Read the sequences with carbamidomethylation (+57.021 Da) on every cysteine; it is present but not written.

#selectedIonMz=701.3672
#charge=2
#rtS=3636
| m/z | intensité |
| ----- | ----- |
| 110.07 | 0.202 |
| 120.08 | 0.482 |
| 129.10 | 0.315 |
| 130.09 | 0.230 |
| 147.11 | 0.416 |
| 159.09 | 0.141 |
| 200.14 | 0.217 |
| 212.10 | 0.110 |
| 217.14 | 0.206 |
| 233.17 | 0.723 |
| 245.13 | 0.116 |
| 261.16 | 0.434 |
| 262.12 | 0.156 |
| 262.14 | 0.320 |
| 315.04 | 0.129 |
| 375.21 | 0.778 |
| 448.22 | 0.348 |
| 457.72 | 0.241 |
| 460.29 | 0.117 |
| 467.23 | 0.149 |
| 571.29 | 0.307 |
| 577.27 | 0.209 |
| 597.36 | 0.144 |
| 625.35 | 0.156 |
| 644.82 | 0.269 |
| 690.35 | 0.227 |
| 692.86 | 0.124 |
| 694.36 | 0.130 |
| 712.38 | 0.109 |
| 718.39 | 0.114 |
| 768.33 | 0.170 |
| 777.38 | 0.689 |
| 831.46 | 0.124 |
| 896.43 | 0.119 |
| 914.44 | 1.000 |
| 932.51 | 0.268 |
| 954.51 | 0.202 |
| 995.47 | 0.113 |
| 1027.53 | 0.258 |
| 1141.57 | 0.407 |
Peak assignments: y7 at 914.44; b3 at 375.21; a2 at 233.17; y6 at 777.38; F immonium at 120.08; b2 at 261.16; y1 at 147.11; y9 at 1141.57; y3 at 448.22; y2 at 262.14; y1-H2O at 129.10; y9^2 at 571.29; y10^2 at 644.82; y8 at 1027.53; y7^2 at 457.72; y1-NH3 at 130.09; y5 at 690.35; y4 at 577.27; b8 at 954.51; H immonium at 110.07; int(FN) at 262.12; b5 at 625.35; int(HSLE) at 467.23; a5 at 597.36; W immonium at 159.09; parent-NH3^2 at 692.86; y7-H2O at 896.43; b6 at 712.38
Leading candidate: LFNIHSLEWDK
Chance of being right: 99%
Mods: none
Formula: C66H96N16O18
Bonds covered: 10 of 10
Neutral mass: 1400.720 Da

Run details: Species of origin: Homo sapiens. The experiment used HCD for fragmentation.